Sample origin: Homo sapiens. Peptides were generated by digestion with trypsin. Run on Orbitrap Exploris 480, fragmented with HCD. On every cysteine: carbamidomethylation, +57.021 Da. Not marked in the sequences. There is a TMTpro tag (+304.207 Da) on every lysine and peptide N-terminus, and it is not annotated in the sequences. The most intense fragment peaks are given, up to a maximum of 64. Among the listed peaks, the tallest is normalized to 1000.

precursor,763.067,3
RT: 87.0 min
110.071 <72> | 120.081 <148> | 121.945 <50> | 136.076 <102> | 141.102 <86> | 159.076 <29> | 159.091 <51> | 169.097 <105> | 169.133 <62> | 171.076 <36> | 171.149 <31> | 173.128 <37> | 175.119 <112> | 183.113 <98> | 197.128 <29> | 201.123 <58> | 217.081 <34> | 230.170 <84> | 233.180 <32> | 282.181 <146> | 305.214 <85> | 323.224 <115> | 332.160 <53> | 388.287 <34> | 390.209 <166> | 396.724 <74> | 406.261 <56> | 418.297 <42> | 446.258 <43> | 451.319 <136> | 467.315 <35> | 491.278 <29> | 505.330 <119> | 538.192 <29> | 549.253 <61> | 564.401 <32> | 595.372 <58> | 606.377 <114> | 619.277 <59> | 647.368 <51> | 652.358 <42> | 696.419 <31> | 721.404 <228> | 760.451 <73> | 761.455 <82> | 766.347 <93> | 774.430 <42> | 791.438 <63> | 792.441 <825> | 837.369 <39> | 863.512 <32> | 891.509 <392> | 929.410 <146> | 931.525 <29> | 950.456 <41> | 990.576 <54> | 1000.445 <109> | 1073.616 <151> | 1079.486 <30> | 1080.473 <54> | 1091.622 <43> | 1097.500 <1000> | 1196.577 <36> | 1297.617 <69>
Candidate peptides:
  TVTN[+0.9840]AVVTVPAYFNDSQR - very strong
Elemental formula: C95[13C]7H160N24[15N]2O33; Bonds covered: 15 of 17; Taxon: Homo sapiens; Measured neutral mass: 2286.179 Da
Fragment annotation: y1 = 175.119 | y3 = 390.209 | y5 = 619.277 | y6 = 766.347 | y7 = 929.410 | y8 = 1000.445 | y9 = 1097.500 | y9++ = 549.253 | y10 = 1196.577 | y11 = 1297.617 | b1 = 406.261 | b2 = 505.330 | b3 = 606.377 | b4 = 721.404 | b5 = 792.441 | b6 = 891.509 | b7 = 990.576 | b8 = 1091.622 | y9-H2O = 1079.486 | y9-NH3 = 1080.473 | b5-H2O = 774.430 | b8-H2O = 1073.616 | a6 = 863.512 | int(PA-CO) = 141.102 | int(PA) = 169.097 | int(VP-CO) = 169.133 | int(VT-CO) = 173.128 | int(VT-H2O) = 183.113 | int(VP) = 197.128 | int(VT) = 201.123 | int(TN[+0.9840]) = 217.081 | int(PAY) = 332.160 | imm. F = 120.081 | imm. Y = 136.076 | cleaved tag = 305.214